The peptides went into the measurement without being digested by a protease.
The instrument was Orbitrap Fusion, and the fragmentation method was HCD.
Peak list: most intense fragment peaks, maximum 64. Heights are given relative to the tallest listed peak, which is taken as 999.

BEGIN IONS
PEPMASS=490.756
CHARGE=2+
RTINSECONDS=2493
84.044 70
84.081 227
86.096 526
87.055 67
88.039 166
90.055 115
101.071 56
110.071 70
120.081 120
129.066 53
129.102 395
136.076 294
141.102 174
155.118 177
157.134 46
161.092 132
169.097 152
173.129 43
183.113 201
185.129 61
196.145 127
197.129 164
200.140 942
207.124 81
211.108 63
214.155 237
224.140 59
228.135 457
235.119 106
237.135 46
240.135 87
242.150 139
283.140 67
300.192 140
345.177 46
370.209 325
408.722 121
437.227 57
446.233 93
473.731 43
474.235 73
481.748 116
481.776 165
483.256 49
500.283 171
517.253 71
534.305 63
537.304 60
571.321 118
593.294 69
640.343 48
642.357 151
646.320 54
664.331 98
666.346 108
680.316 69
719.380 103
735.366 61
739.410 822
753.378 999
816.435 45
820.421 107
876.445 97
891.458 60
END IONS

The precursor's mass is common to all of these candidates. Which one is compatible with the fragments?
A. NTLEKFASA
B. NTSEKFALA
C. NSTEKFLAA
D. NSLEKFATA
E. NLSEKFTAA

Which one? E, NLSEKFTAA.

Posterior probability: 99%
Assigned peaks: 84.044 is immonium E-H2O, 84.081 is immonium K-NH3, 86.096 is immonium L/I, 87.055 is a1, 90.055 is y1, 120.081 is immonium F, 161.092 is y2, 200.140 is a2, 211.108 is b2-NH3, 228.135 is b2, 345.177 is int. SEK, 437.227 is b8-H2O(2+), 446.233 is b8(2+), 481.748 is precursor-H2O(2+), 537.304 is y5, 666.346 is y6, 735.366 is y7-H2O, 753.378 is y7, 820.421 is b7, 891.458 is b8